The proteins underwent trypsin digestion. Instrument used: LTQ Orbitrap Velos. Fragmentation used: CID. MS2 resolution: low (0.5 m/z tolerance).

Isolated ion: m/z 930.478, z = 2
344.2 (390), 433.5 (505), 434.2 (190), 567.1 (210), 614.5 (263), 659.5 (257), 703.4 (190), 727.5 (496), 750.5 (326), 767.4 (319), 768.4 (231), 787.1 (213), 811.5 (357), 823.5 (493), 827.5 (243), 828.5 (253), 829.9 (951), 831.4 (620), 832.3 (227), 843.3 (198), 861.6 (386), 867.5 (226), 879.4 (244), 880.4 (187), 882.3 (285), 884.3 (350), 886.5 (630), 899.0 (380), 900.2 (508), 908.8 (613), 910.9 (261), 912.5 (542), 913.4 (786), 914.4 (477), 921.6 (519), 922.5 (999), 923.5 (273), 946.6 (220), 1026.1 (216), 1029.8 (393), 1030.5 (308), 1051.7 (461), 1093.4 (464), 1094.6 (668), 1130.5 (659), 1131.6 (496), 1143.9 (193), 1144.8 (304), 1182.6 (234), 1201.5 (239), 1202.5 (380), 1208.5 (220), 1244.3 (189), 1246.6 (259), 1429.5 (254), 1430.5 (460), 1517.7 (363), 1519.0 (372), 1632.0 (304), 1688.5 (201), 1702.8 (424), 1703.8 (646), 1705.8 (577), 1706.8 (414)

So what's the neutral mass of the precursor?
M = (m/z − 1.00728) × 2 = 1858.941 Da.

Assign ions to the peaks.
433.5 y2 +GK[+229.1629]
767.4 y5 +NGY
1029.8 y7 +VY
1130.5 y8 +T
1201.5 y9 +A
1429.5 y10 +C[+125.0477]
344.2 b1 +[+229.1629]-N
659.5 b3 +SC[+125.0477]
831.4 b5 +AT
1093.4 b7 +VY
1246.6 b9-18
921.6 precursor-18^2
832.3 b5 13C
1131.6 y8 13C

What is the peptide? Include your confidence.
[+229.1629]-NSC[+125.0477]ATVYNGYGK[+229.1629], secure

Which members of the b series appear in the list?
b1, b3, b5 and b7.

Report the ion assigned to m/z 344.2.
The identity of the m/z 344.2 peak is b1: the first residue (N), charge 1+.

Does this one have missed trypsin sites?
No site was missed.

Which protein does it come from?
Fibronectin type III domain-containing protein 3B (Fndc3b, Q6NWW9), residues 216 to 227.